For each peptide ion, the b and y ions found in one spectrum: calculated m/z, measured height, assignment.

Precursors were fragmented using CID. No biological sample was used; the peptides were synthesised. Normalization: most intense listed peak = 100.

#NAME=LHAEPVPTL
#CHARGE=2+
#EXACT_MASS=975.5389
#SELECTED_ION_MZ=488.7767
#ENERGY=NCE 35
Mass,Height,Annotation
226.119,1,b4^2
233.150,2,y2
251.150,1,b2
322.187,1,b3
324.179,1,b6^2
330.202,78,y3
372.706,3,b7^2
423.229,13,b8^2
429.271,1,y4
451.230,5,b4
526.324,4,y5
548.283,1,b5
647.351,100,b6
655.366,1,y6
726.403,1,y7
744.404,1,b7
845.452,6,b8
863.462,1,y8

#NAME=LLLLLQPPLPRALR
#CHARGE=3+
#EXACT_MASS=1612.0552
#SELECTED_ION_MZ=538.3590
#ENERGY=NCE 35
Mass,Height,Annotation
175.119,3,y1
180.124,1,y3^2
227.175,12,b2
258.174,1,y4^2
288.203,2,y2
340.259,23,b3
363.243,1,y6^2
453.344,35,b4
460.295,28,y8^2
515.341,7,y4
524.325,33,y9^2
566.428,7,b5
580.867,100,y10^2
612.394,1,y5
627.918,2,b11^2
637.409,25,y11^2
663.437,2,b12^2
693.951,21,y12^2
694.486,29,b6
750.493,5,y13^2
791.539,2,b7
822.531,1,y7
888.592,1,b8
919.584,1,y8
1001.676,1,b9

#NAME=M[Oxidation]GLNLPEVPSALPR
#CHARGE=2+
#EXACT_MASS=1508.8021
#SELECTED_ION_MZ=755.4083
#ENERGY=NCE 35
Mass,Height,Annotation
272.172,5,y2
318.148,4,b3
370.227,1,y7^2
385.256,3,y3
432.191,5,b4
456.293,1,y4
483.274,1,y9^2
539.816,1,y10^2
543.325,1,y5
545.275,44,b5
640.378,38,y6
642.328,1,b6
653.380,1,y12^2
681.891,1,y13^2
739.446,5,y7
771.371,1,b7
868.489,1,y8
870.439,21,b8
965.541,100,y9
967.492,2,b9
1054.524,1,b10
1078.625,8,y10
1125.561,3,b11
1192.668,10,y11
1238.645,7,b12
1305.753,1,y12
1335.698,1,b13
1362.774,1,y13

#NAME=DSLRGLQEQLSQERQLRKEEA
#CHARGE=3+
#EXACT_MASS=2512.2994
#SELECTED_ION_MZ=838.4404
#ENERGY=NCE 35
Mass,Height,Annotation
265.140,1,b5^2
316.150,1,b3
321.682,1,b6^2
348.140,1,y3
373.214,1,y6^2
385.711,1,b7^2
437.243,1,y7^2
450.233,3,b8^2
472.251,9,b4
476.235,6,y4
514.262,2,b9^2
515.294,18,y8^2
529.273,2,b5
570.804,3,b10^2
579.815,4,y9^2
614.320,4,b11^2
632.336,5,y5
642.357,8,b6
643.844,4,y10^2
687.360,8,y11^2
743.902,8,y12^2
745.420,12,y6
770.416,38,b7
807.932,25,y13^2
820.921,16,b14^2
872.453,15,y14^2
873.479,12,y7
884.950,5,b15^2
899.458,25,b8
936.482,11,y15^2
941.492,17,b16^2
993.024,10,y16^2
1019.543,11,b17^2
1021.535,100,y17^2
1027.517,14,b9
1029.580,3,y8
1083.591,2,b18^2
1099.585,2,y18^2
1140.601,7,b10
1148.112,4,b19^2
1156.127,7,y19^2
1158.623,1,y9
1199.643,1,y20^2
1212.633,1,b20^2
1227.633,4,b11
1286.681,1,y10
1355.691,2,b12
1373.713,1,y11
1484.734,9,b13
1486.797,2,y12
1640.835,1,b14
1881.978,1,b16
1985.041,1,y16

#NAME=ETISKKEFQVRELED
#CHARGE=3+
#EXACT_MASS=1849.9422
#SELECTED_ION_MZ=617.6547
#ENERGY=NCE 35
Mass,Height,Annotation
231.098,4,b2
263.087,5,y2
280.158,4,b5^2
331.161,1,y5^2
344.182,2,b3
344.205,2,b6^2
376.171,3,y3
380.695,1,y6^2
431.214,1,b4
444.725,1,y7^2
505.214,2,y4
518.259,8,y8^2
546.290,3,b9^2
559.309,3,b5
582.780,2,y9^2
595.824,5,b10^2
646.828,26,y10^2
661.315,23,y5
673.875,8,b11^2
710.875,21,y11^2
738.396,7,b12^2
754.391,100,y12^2
760.384,33,y6
794.938,39,b13^2
810.933,85,y13^2
816.446,3,b7
859.460,89,b14^2
861.457,6,y14^2
888.442,13,y7
963.515,1,b8
1035.510,7,y8
1091.573,1,b9
1164.553,2,y9
1292.648,1,y10
1346.743,1,b11

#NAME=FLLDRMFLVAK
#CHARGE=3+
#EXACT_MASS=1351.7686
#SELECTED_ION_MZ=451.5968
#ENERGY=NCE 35
Mass,Height,Annotation
147.113,1,y1
159.113,1,y3^2
215.655,1,y4^2
218.150,1,y2
261.160,8,b2
289.189,1,y5^2
317.218,1,y3
323.190,1,b5^2
354.709,1,y6^2
374.244,1,b3
388.710,1,b6^2
430.302,1,y4
432.760,1,y7^2
462.244,1,b7^2
490.273,4,y8^2
518.786,1,b8^2
546.815,100,y9^2
568.320,1,b9^2
577.371,1,y5
603.357,10,y10^2
603.839,10,b10^2
645.372,1,b5
708.411,1,y6
776.412,1,b6
864.512,1,y7
923.481,1,b7
1036.565,1,b8

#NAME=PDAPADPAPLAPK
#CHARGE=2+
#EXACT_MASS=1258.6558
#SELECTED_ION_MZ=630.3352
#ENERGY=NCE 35
Mass,Height,Annotation
213.087,12,b2
244.166,9,y2
284.124,30,b3
315.203,3,y3
347.218,1,y7^2
381.177,1,b4
428.287,1,y4
452.214,5,b5
488.777,19,y10^2
524.295,33,y11^2
525.340,12,y5
567.241,69,b6
581.809,1,y12^2
596.377,1,y6
664.294,1,b7
693.429,100,y7
735.331,6,b8
808.456,11,y8
832.384,1,b9
879.493,7,y9
945.468,3,b10
976.546,69,y10
1016.505,17,b11
1047.583,11,y11
1113.557,1,b12
1162.610,2,y12

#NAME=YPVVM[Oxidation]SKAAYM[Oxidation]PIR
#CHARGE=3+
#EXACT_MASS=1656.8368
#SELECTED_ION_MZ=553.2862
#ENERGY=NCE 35
Mass,Height,Annotation
175.119,2,y1
193.132,1,y3^2
261.123,7,b2
266.649,1,y4^2
288.203,1,y2
348.181,4,y5^2
360.192,5,b3
383.699,1,y6^2
385.256,10,y3
411.215,1,b7^2
419.218,2,y7^2
446.733,2,b8^2
459.260,5,b4
482.252,4,b9^2
483.266,2,y8^2
526.781,9,y9^2
532.291,100,y4
563.784,1,b10^2
600.299,28,y10^2
606.296,3,b5
637.301,3,b11^2
649.833,38,y11^2
685.828,1,b12^2
693.328,2,b6
695.354,8,y5
699.368,60,y12^2
742.370,3,b13^2
747.894,50,y13^2
766.392,7,y6
821.423,3,b7
837.429,6,y7
892.460,1,b8
963.497,1,b9
965.524,1,y8
1052.556,1,y9
1126.560,1,b10
1199.591,1,y10
1273.596,1,b11